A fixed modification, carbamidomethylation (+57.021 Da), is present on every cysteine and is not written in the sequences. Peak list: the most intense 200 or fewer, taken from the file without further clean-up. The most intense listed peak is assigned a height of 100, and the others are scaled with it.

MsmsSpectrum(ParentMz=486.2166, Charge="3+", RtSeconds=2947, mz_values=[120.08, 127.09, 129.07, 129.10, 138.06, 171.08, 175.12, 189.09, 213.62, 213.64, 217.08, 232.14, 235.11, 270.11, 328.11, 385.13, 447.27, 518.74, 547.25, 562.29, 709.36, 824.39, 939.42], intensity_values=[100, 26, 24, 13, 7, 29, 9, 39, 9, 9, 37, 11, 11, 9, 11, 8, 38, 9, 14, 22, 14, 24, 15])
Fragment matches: 120.08 (immonium F); 175.12 (y1); 189.09 (a2); 217.08 (b2); 232.14 (y2); 270.11 (internal-GPD); 328.11 (internal-PDD); 385.13 (internal-GPDD); 447.27 (y4); 518.74 (y9 2+); 547.25 (y10 2+); 562.29 (y5); 709.36 (y6); 824.39 (y7); 939.42 (y8)
Rank 1: TDFGPDDFDSKGR
Assignment confidence: almost certain
Could also be: nothing close
Modifications: none | Share of listed intensity explained: 74% | Backbone bonds with an ion: 10 of 12 | Measured neutral mass: 1455.628 Da | Residues whose order the peaks leave open: T1-D2, S10-K11

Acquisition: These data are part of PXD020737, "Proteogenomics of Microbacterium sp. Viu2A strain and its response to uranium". The sample analysed here came from Microbacterium sp. Experimental condition: strain: Viu2A. The proteins underwent trypsin digestion. Tandem mass spectra were obtained on Q Exactive HF.